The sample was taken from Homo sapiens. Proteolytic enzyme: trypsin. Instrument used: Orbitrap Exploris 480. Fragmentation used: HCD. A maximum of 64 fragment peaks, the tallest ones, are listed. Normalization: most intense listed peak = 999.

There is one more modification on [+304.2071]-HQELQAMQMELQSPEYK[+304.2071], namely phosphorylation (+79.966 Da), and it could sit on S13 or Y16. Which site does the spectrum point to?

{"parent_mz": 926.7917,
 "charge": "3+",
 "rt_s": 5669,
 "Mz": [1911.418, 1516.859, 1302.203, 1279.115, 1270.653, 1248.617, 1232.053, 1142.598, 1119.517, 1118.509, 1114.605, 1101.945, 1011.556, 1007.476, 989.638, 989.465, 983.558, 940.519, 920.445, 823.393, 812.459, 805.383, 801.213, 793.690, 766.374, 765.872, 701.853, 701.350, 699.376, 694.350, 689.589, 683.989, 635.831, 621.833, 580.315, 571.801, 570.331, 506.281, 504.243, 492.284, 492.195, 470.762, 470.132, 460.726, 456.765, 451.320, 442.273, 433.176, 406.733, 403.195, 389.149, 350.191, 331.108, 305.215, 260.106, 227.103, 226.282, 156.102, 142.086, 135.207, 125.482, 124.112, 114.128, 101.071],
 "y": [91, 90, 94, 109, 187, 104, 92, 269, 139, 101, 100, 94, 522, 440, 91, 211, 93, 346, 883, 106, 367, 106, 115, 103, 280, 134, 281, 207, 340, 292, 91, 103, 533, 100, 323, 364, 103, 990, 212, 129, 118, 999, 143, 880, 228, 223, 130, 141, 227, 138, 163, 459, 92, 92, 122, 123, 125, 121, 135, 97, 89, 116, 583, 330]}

ion(s): y4++ at 460.726, y2 at 694.350 and y4 at 920.445 | fits: Y16 | does not fit: S13. The position is Y16, as in [+304.2071]-HQELQAMQMELQSPEY[+79.9663]K[+304.2071].

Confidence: 0.99
Fragment matches:
| m/z | ion |
|---|---|
| 101.071 | Q immonium |
| 227.103 | internal PE |
| 260.106 | internal MQ |
| 305.215 | whole tag |
| 350.191 | b3++ |
| 389.149 | internal QME |
| 403.195 | y3-H2O++ |
| 406.733 | b4++ |
| 442.273 | b1 |
| 451.320 | y1 |
| 460.726 | y4++ |
| 470.132 | internal PEY[+79.9663] |
| 470.762 | b5++ |
| 504.243 | y5++ |
| 506.281 | b6++ |
| 570.331 | b2 |
| 571.801 | b7++ |
| 635.831 | b8++ |
| 694.350 | y2 |
| 699.376 | b3 |
| 701.350 | b9++ |
| 701.853 | b9++ isotope |
| 765.872 | b10++ |
| 805.383 | y3-H2O |
| 812.459 | b4 |
| 823.393 | y3 |
| 920.445 | y4 |
| 940.519 | b5 |
| 983.558 | a6 |
| 989.465 | y5-H2O |
| 1007.476 | y5 |
| 1011.556 | b6 |
| 1114.605 | a7 |
| 1118.509 | y6-NH3 |
| 1119.517 | y6-NH3 isotope |
| 1142.598 | b7 |
| 1248.617 | y7 |
| 1270.653 | b8 |